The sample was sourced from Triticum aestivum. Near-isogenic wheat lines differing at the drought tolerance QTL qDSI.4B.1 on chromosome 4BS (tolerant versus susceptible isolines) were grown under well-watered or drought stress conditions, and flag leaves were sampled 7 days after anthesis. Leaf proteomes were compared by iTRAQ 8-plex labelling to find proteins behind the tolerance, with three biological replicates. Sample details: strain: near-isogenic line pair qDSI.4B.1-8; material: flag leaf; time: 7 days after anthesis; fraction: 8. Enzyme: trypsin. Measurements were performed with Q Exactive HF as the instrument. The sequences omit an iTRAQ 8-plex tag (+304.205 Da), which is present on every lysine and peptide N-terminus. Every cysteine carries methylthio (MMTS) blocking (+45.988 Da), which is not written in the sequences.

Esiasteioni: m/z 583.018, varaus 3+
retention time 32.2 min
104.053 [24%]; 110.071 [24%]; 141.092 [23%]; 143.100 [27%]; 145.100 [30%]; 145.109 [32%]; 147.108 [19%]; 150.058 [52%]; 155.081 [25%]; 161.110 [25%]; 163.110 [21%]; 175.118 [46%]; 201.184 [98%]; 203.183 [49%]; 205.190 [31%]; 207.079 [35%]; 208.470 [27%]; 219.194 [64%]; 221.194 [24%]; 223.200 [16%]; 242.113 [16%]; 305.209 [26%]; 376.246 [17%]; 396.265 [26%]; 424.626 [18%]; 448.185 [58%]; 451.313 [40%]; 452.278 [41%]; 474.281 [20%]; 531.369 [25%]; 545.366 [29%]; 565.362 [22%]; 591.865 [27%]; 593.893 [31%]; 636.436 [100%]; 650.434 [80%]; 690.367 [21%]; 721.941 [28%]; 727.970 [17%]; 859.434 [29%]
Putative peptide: KRPVPIPGSGM 98%
Theoretical neutral mass: 1746.0436 Da
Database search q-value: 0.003
Observed mass: 1746.032 Da
Residues the ladder does not order: K1-V4, P7-S9
Peak assignments:
104.053 [24%] M immonium; 110.071 [24%] n/a; 141.092 [23%] n/a; 143.100 [27%] n/a; 145.100 [30%] n/a; 145.109 [32%] n/a; 147.108 [19%] n/a; 150.058 [52%] y1; 155.081 [25%] n/a; 161.110 [25%] n/a; 163.110 [21%] n/a; 175.118 [46%] n/a; 201.184 [98%] n/a; 203.183 [49%] n/a; 205.190 [31%] n/a; 207.079 [35%] y2; 208.470 [27%] n/a; 219.194 [64%] n/a; 221.194 [24%] n/a; 223.200 [16%] n/a; 242.113 [16%] internal PGS; 305.209 [26%] intact tag; 376.246 [17%] n/a; 396.265 [26%] n/a; 424.626 [18%] n/a; 448.185 [58%] y5; 451.313 [40%] n/a; 452.278 [41%] n/a; 474.281 [20%] n/a; 531.369 [25%] n/a; 545.366 [29%] b4^2; 565.362 [22%] n/a; 591.865 [27%] n/a; 593.893 [31%] b5^2; 636.436 [100%] n/a; 650.434 [80%] b6^2; 690.367 [21%] n/a; 721.941 [28%] n/a; 727.970 [17%] n/a; 859.434 [29%] n/a